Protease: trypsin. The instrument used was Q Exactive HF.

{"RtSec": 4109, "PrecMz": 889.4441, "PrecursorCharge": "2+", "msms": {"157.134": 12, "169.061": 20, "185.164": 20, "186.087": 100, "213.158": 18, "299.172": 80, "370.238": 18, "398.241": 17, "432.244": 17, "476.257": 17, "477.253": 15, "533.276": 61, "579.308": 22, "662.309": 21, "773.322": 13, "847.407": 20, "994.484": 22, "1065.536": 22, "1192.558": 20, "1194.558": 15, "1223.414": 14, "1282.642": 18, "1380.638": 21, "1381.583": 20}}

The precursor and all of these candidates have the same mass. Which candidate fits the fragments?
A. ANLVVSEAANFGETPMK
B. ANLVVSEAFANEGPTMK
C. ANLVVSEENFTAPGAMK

The answer is ANLVVSEAFANEGPTMK, option B.

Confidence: 99%
Fragment assignments:
- 169.061: b2-NH3
- 186.087: b2
- 299.172: b3
- 398.241: b4
- 476.257: y4
- 533.276: y5
- 662.309: y6
- 847.407: y8
- 994.484: y9
- 1194.558: y11
- 1380.638: y13